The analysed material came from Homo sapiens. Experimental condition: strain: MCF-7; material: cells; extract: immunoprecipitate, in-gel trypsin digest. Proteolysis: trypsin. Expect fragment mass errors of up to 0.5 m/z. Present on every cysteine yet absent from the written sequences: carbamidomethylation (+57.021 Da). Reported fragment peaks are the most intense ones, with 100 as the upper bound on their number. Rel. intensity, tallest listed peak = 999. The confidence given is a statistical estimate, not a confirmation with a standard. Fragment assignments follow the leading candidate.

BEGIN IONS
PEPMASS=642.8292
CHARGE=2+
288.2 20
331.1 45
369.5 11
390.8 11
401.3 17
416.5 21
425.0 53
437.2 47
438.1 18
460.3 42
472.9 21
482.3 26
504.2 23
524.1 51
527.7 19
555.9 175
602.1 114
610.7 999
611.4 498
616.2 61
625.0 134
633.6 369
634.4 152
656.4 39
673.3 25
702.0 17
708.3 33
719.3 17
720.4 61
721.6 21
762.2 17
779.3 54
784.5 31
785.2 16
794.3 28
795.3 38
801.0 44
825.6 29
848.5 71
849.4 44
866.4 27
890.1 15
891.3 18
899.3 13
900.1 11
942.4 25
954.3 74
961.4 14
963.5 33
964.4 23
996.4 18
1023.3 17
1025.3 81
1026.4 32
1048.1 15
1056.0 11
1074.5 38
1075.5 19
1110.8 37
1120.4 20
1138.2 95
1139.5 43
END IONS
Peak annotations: 331.1 y3 +AIK; 460.3 y4 +E; 720.4 y6 +M(ox)I; 848.5 y7 +K; 963.5 y8 +D; 482.3 y8²⁺; 555.9 y9²⁺ +F; 437.2 b4; 954.3 b8; 1025.3 b9 +A; 633.6 parent-H2O²⁺; 438.1 b4 isotope; 849.4 y7 isotope; 964.4 y8 isotope; 1026.4 b9 isotope
Ranking:
* SSFDKM(ox)IEAIK | secure
Monoisotopic mass: 1283.6431 Da
Mass error: +0.6 ppm
Backbone bonds with an ion: 7 of 10
Organism: Homo sapiens
Neutral mass: 1283.644 Da